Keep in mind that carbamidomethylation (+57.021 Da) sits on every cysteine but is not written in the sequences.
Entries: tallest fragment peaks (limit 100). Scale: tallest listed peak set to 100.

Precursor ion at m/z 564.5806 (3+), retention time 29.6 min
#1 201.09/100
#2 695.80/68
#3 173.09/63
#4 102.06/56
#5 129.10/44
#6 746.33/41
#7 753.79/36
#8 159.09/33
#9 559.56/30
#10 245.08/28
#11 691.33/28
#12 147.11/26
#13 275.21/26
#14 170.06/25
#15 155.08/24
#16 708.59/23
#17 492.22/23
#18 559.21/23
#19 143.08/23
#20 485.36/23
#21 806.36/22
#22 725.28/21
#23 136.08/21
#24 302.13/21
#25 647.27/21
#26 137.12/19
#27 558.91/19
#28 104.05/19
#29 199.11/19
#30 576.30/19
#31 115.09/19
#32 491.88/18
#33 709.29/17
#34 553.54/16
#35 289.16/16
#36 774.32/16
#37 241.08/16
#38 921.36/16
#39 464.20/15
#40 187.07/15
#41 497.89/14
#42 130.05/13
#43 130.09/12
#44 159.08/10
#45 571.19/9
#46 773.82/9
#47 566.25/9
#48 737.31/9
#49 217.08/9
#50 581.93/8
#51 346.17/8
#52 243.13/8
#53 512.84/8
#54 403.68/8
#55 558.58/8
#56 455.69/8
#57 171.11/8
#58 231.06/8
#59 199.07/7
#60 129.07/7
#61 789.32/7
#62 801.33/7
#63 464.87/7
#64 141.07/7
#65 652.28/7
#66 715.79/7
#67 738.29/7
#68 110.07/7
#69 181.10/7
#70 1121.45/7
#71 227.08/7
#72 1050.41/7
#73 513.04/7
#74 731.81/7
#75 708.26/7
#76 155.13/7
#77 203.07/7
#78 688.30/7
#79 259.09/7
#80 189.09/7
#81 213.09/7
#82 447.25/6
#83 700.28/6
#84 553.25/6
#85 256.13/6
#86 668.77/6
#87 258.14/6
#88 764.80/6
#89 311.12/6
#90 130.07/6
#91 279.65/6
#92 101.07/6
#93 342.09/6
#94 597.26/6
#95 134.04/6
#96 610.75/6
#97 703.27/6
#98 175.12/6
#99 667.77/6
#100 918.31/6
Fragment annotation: 147.11 (y1), 275.21 (y2), 447.25 (y4), 576.30 (y5), 691.33 (y6), 346.17 (y6²⁺), 806.36 (y7), 403.68 (y7²⁺), 1050.41 (y9), 1121.45 (y10), 647.27 (y12²⁺), 695.80 (y13²⁺), 464.20 (y13³⁺), 746.33 (y14²⁺), 497.89 (y14³⁺), 201.09 (b2), 302.13 (b3), 129.10 (y1-H2O), 130.09 (y1-NH3), 279.65 (y5-H2O²⁺), 789.32 (y7-NH3), 737.31 (y14-H2O²⁺), 764.80 (b15-NH3²⁺), 173.09 (a2), 558.58 (prec-H2O³⁺), 558.91 (prec-NH3³⁺), 102.06 (E immonium)
Call: AETPTAAEDDN(deam)EGDKK
Confidence: secure
Modified residues: deamidation on N11 | Molecular formula: C67H106N18O33 | Calculated monoisotopic mass: 1690.7170 Da | Precursor error: +1.8 ppm | Matched intensity: 43% | From protein: Eukaryotic translation initiation factor 5B (EIF5B, O60841) | Protein positions: 299-314 | Taxon: Homo sapiens | Neutral mass: 1690.720 Da

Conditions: Organism of origin: Homo sapiens. Experimental condition: material: prostate tissue, FFPE radical prostatectomy; extract: whole cell protein extract, FASP digest; method: super-SILAC spike-in, SAX fractionation, Q Exactive. Protein cleavage by trypsin. Which fragmentation method? HCD.